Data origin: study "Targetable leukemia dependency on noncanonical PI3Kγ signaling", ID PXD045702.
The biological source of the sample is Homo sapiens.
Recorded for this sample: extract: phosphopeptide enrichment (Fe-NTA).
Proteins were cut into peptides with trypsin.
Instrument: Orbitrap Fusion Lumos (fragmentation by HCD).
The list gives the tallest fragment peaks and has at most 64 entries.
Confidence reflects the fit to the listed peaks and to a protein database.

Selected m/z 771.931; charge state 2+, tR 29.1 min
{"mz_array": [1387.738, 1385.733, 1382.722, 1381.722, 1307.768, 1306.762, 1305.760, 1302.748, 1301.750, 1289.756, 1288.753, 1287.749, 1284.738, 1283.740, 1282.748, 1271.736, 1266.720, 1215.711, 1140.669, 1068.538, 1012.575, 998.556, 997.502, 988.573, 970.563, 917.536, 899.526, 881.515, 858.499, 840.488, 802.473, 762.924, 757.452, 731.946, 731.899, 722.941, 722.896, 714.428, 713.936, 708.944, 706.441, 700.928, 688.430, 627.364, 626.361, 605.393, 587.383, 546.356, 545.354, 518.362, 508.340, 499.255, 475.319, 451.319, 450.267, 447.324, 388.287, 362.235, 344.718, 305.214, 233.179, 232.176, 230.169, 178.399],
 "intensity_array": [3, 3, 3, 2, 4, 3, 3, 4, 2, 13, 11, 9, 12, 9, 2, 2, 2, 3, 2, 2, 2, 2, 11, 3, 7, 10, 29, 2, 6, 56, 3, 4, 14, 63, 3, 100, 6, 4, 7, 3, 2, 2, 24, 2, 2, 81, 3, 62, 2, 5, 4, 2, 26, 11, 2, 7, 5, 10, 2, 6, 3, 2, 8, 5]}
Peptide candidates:
- [TMTpro]-GLAPNT[Phospho]PGK[TMTpro], probability 99%
Theoretical neutral mass: 1541.8464 Da; Explained intensity: 67%; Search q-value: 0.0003; Protein: Protein regulator of cytokinesis 1 (PRC1, O43663); Observed mass: 1541.847 Da; Order not shown by the fragments: P4-N5
Marked peaks: y1 +K[TMTpro] at 451.319, y2 +G at 508.340, y3 +P at 605.393, y6 +PNT[Phospho] at 997.502, y6^2+ at 499.255, y7 +A at 1068.538, b1 +[TMTpro]-G at 362.235, b2 +L at 475.319, b3 +A at 546.356, b5 +PN at 757.452, y3-18 at 587.383, y4-98 at 688.430, y4-98^2+ at 344.718, y5-98 at 802.473, y6-98 at 899.526, y6-98^2+ at 450.267, y7-98 at 970.563, b6-98 at 840.488, a2 at 447.324, a3 at 518.362, precursor-98^2+ at 722.941, precursor-18^2+ at 762.924, cleaved tag at 305.214